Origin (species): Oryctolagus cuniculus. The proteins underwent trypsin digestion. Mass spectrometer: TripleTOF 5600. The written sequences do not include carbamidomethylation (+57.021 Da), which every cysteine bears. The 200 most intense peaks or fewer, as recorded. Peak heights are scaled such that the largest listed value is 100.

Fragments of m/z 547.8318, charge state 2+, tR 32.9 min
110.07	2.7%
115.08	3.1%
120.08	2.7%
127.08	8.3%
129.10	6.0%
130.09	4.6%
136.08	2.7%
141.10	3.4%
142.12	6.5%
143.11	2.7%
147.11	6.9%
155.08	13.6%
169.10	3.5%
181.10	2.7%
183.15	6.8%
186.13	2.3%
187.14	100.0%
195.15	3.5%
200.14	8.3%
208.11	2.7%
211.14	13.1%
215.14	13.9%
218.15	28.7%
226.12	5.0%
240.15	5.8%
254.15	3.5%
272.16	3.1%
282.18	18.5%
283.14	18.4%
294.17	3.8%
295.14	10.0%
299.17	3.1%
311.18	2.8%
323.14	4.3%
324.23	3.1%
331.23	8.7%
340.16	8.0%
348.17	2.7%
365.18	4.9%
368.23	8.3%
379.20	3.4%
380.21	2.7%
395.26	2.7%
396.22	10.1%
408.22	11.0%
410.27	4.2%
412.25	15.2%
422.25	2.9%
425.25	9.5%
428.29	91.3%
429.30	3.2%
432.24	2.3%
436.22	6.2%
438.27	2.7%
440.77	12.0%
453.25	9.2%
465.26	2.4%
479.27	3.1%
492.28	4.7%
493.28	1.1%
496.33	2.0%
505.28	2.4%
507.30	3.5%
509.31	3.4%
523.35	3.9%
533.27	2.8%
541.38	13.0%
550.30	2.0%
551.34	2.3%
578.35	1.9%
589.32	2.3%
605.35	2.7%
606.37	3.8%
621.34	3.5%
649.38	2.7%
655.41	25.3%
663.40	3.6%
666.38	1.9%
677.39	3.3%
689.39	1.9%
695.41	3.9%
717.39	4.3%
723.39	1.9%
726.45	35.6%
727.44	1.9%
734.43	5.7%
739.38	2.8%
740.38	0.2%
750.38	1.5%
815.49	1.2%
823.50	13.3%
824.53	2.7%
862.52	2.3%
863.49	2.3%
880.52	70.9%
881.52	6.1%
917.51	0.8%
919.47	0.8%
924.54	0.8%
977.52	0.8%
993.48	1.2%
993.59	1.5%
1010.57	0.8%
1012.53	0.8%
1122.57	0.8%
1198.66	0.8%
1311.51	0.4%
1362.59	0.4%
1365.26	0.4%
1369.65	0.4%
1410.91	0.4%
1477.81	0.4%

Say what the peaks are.
147.11  y1
218.15  y2
331.23  y3
428.29  y4
541.38  y5
655.41  y6
726.45  y7
823.50  y8
412.25  y8++
880.52  y9
440.77  y9++
993.59  y10
215.14  b2
272.16  b3
129.10  y1-H2O
130.09  y1-NH3
200.14  y2-H2O
410.27  y4-H2O
863.49  y9-NH3
254.15  b3-H2O
422.25  b5-H2O
187.14  a2
127.08  int GP-CO
141.10  int PA-CO
155.08  int GP
169.10  int PA
183.15  int LP-CO
211.14  int LP
226.12  int GPA
282.18  int PLA
283.14  int PAN
299.17  int ANL
324.23  int LPL
340.16  int GPAN
396.22  int PANL
493.28  int PANLP
881.52  y9 M+1

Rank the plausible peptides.
TLGPANLPLAK
Confidence: 0.99
Runners-up: none found